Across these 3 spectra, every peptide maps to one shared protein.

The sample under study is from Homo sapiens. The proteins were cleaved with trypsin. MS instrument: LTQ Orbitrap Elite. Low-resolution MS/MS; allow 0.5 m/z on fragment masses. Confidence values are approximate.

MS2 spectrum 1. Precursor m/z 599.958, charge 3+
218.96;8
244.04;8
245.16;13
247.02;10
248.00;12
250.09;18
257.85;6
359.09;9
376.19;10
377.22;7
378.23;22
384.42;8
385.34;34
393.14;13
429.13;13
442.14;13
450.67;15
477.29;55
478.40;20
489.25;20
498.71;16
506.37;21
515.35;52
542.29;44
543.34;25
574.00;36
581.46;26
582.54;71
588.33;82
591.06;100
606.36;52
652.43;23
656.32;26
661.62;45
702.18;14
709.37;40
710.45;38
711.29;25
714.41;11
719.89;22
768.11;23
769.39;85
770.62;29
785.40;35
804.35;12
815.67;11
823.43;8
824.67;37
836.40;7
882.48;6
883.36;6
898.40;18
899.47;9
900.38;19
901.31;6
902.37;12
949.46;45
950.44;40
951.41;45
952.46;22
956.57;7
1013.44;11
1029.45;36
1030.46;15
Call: HQYINEDEYEVNLK[+4.0251]
Posterior probability: 0.99
Assignments: 378.23 y3; 385.34 y6²⁺; 393.14 b6²⁺; 429.13 b3; 450.67 b7²⁺; 477.29 y4; 478.40 y4 isotope; 506.37 b8-H2O²⁺; 515.35 b8²⁺; 542.29 b4; 606.36 y5; 652.43 b10-H2O²⁺; 656.32 b5; 661.62 b10²⁺; 768.11 b12²⁺; 769.39 y6; 785.40 b6; 824.67 b13²⁺; 882.48 b7-H2O; 883.36 b7-NH3; 898.40 y7; 899.47 y7 isotope; 900.38 b7; 901.31 b7 isotope; 1013.44 y8; 1029.45 b8; 1030.46 b8 isotope

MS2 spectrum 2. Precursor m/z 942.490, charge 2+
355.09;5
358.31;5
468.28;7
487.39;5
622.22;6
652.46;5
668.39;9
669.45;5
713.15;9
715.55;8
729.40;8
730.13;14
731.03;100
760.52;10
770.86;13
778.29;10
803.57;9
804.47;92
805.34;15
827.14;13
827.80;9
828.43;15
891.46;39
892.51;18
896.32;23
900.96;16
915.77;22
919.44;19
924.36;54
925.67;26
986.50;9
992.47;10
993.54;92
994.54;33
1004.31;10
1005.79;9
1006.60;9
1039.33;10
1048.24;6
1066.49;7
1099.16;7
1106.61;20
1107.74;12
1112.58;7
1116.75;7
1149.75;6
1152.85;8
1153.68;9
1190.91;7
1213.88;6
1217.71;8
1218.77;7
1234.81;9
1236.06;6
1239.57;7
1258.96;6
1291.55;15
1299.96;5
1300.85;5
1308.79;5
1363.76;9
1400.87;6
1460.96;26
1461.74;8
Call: FEFPEQLPLDEFLQK[+4.0251]
Posterior probability: 0.99
Assignments: 622.22 a5; 668.39 y5; 731.03 y12²⁺; 778.29 b6; 804.47 y13²⁺; 891.46 b7; 892.51 b7 isotope; 993.54 y8; 994.54 y8 isotope; 1106.61 y9; 1107.74 y9 isotope; 1217.71 y10-NH3; 1218.77 y10-NH3 isotope; 1234.81 y10; 1363.76 y11

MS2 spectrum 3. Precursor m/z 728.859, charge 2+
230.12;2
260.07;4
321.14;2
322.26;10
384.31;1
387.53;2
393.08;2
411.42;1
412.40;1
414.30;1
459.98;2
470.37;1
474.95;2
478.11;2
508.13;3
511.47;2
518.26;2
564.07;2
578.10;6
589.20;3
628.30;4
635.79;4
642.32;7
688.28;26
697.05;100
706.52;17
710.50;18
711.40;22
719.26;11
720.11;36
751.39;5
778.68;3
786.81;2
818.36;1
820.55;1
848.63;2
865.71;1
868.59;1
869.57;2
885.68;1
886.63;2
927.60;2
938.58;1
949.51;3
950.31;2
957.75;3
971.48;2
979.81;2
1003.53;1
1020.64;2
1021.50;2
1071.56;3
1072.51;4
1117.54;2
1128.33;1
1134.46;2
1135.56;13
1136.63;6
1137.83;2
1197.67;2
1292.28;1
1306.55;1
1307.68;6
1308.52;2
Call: R[+6.0201]PAM[+15.9949]LDNEADGNK[+4.0251]
Posterior probability: 0.99
Assignments: 260.07 b2; 322.26 y3; 564.07 y10²⁺; 688.28 b6-H2O; 706.52 b6; 720.11 parent-H2O²⁺; 751.39 y7; 949.51 b8; 1135.56 b10; 1136.63 b10 isotope

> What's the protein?
Ubiquitin carboxyl-terminal hydrolase 7 (USP7, Q93009).

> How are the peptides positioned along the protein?
FEFPEQLPLDEFLQK (425-439), RPAMLDNEADGNK (634-646), HQYINEDEYEVNLK (1048-1061).

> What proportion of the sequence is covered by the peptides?
42 of its 1102 residues (4%).